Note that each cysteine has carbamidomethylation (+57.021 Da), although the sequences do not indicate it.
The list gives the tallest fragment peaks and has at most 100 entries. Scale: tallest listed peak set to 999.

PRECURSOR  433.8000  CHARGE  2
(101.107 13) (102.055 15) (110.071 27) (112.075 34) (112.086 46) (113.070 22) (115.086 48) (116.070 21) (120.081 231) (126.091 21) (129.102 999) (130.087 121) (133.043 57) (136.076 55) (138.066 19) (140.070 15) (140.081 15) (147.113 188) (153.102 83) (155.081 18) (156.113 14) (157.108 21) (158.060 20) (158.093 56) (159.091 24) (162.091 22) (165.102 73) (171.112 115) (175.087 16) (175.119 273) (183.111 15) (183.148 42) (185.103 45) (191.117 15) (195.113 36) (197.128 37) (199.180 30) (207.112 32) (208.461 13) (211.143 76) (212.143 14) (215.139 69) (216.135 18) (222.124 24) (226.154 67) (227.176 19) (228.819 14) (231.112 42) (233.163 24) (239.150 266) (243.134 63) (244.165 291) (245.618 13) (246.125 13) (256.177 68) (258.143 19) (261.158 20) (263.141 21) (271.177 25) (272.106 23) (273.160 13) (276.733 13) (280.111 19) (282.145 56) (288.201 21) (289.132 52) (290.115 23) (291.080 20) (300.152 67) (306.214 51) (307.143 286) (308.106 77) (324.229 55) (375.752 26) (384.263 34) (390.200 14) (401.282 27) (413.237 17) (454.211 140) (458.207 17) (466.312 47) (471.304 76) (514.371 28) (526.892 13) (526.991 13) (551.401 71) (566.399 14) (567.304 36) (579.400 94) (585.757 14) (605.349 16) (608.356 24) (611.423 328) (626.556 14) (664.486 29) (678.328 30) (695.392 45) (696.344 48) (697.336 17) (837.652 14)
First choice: VRPLIIR (confidence 0.99)
Modified residues: none
Molecular formula: C40H75N13O8
Calculated monoisotopic mass: 865.5862 Da
Precursor mass error: -0.8 ppm
Intensity explained: 25%
Observed mass: 865.585 Da
Order not shown by the fragments: none
Fragment annotation: 112.086 = Imm-R-NH3, 157.108 = y1-H2O, 158.093 = y1-NH3, 175.119 = y1, 239.150 = b2-NH3, 256.177 = b2, 271.177 = y2-NH3, 288.201 = y2, 306.214 = y5++, 324.229 = int. PLI, 375.752 = y6-NH3++, 384.263 = y6++, 401.282 = y3, 466.312 = b4, 514.371 = y4, 551.401 = a5, 579.400 = b5, 611.423 = y5

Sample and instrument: Note that fragmentation was by HCD. Sample: chemically synthesised peptides.